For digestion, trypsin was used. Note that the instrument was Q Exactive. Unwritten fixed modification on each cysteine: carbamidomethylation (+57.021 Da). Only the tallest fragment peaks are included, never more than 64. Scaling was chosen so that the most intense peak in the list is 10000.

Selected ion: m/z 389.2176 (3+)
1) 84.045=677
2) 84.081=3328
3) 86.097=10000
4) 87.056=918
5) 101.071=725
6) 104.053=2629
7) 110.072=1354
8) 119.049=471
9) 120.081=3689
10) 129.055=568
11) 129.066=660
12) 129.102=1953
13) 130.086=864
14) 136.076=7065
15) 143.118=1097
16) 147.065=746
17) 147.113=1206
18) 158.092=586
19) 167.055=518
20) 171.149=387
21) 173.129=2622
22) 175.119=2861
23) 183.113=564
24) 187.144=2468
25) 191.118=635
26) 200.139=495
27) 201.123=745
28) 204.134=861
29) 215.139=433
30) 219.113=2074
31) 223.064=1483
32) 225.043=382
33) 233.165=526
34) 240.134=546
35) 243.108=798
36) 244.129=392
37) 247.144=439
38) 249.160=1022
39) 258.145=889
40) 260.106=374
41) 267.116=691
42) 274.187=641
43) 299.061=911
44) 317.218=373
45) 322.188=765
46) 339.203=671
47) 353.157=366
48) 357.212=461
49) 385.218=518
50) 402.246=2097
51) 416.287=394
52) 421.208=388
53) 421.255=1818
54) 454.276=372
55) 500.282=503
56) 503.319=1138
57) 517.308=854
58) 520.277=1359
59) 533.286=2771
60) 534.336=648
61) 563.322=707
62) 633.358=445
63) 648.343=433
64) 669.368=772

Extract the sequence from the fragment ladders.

The precursor sits at m/z 389.2176 with charge 3+, so the neutral mass is 1164.631 Da.

y series | from C-terminus | start H2O + H+ (19.018):
y1 175.119: +156.101 = R
y2 274.187: +99.068 = V
y3 402.246: +128.059 = Q
y4 533.286: +131.040 = M
MH+ - last y ion: 632.35 = a gap, left open

Series: b; read from: N-terminus; start: a proton (1.007):
b2 258.145: +257.138 = a gap that fits E + K, or R + T (order open)
b3 357.212: +99.067 = V
b4 520.277: +163.065 = Y
b5 633.358: +113.081 = L/I

Putting the steps together: [gap 257.138]VYLMQVR. This is not a full sequence. Leu and Ile weigh the same, so both are written L.

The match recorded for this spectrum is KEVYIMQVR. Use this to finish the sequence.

Gap 257.138 -> KE (257.138)
The peptide's calculated mass is 1164.633 Da.

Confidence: 0.99
Fragment assignments: 175.119 -> y1; 274.187 -> y2; 402.246 -> y3; 533.286 -> y4; 258.145 -> b2; 357.212 -> b3; 520.277 -> b4; 633.358 -> b5; 158.092 -> y1-NH3; 385.218 -> y3-NH3; 240.134 -> b2-H2O; 339.203 -> b3-H2O; 260.106 -> int. MQ; 84.045 -> Imm-E-H2O; 84.081 -> Imm-K-NH3; 86.097 -> Imm-L/I; 101.071 -> Imm-Q; 104.053 -> Imm-M; 136.076 -> Imm-Y